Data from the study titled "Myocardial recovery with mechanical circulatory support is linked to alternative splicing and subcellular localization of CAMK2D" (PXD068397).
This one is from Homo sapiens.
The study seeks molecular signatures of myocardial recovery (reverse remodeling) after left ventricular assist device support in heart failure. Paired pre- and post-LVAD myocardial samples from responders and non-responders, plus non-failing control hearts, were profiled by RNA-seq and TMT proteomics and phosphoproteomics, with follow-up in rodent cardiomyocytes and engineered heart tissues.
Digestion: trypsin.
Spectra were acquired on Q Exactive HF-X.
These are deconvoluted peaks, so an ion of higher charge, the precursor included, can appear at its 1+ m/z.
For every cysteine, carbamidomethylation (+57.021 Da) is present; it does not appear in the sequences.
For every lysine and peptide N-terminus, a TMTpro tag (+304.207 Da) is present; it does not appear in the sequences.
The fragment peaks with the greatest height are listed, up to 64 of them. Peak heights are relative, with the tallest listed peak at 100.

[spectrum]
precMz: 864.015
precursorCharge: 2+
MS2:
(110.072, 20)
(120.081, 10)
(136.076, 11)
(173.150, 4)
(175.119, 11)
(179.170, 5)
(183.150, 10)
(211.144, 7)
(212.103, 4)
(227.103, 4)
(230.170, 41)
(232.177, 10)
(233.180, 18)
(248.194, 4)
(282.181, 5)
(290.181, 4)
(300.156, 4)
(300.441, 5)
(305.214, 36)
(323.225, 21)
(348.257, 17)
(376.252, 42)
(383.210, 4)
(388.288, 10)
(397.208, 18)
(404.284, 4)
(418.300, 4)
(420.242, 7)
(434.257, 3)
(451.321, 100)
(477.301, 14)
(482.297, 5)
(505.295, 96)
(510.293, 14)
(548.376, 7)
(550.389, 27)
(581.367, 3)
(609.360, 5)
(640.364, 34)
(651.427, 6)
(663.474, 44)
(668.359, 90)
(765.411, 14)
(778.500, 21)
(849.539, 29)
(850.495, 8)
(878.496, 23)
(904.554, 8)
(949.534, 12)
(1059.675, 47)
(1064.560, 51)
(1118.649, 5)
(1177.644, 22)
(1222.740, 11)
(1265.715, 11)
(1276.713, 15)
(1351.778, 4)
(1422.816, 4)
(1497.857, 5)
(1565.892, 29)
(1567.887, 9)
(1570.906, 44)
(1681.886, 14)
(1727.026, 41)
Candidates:
* AQ(+0.98)YPIADLVK (0.99)
Modifications: deamidation on Q2
Formula: C68[13C]14H133N13[15N]4O22
Calculated mass: 1726.0162 Da
Bond coverage: 9 of 9
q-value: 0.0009
Protein: NAD(P) transhydrogenase, mitochondrial (NNT, Q13423)
Position in protein: 940-949
Organism: Homo sapiens
Neutral mass: 1726.015 Da
Peak assignments: 136.08 imm(Y); 183.15 PI-CO internal; 211.14 PI internal; 282.18 PIA internal; 300.16 IAD internal; 305.21 intact tag; 348.26 a_1; 376.25 b_1; 397.21 PIAD internal; 451.32 y_1; 477.30 a_2; 505.30 b_2; 510.29 PIADL internal; 550.39 y_2; 609.36 PIADLV internal; 640.36 a_3; 663.47 y_3; 668.36 b_3; 765.41 b_4; 778.50 y_4; 849.54 y_5; 850.50 a_5; 878.50 b_5; 949.53 b_6; 1059.68 y_7; 1064.56 b_7; 1177.64 b_8; 1222.74 y_8; 1276.71 b_9; 1351.78 y_9; 1727.03 p